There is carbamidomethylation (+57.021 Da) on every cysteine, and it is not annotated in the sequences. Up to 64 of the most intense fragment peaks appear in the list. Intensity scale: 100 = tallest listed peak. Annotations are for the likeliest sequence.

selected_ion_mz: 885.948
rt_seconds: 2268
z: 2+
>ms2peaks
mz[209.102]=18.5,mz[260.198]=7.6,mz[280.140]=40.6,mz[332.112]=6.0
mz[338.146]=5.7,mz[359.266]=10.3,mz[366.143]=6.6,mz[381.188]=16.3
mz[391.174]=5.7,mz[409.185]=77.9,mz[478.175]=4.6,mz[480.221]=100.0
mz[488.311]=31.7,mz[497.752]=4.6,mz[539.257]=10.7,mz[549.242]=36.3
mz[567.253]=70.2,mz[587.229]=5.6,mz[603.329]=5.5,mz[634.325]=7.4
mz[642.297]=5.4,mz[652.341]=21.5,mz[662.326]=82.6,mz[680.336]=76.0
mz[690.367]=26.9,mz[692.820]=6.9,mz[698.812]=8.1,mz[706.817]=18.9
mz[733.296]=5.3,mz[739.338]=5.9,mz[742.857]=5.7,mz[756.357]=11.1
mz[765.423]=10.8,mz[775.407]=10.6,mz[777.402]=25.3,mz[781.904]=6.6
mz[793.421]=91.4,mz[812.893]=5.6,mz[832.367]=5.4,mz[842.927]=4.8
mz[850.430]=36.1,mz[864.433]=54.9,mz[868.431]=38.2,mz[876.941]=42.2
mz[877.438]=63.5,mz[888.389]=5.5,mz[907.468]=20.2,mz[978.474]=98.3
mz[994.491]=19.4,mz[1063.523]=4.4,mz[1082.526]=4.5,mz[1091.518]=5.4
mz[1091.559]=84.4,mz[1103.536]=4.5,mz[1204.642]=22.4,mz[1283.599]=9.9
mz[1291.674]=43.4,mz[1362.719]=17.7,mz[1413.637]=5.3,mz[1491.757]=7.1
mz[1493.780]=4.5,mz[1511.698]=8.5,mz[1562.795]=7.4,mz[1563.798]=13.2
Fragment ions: no ion series assigned
Best hit: no confident match
Observed mass: 1769.881 Da

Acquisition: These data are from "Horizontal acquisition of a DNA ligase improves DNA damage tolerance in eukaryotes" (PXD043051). Organism: Adineta vaga. Bdelloid rotifer Adineta vaga was exposed to X-ray radiation and its soluble proteome was compared with non-irradiated animals at several times after irradiation. The aim was to find proteins induced by ionizing radiation, such as a horizontally acquired DNA ligase. The sample: material: whole animal soluble protein extract. The protease used was trypsin. Acquisition was done on timsTOF Pro.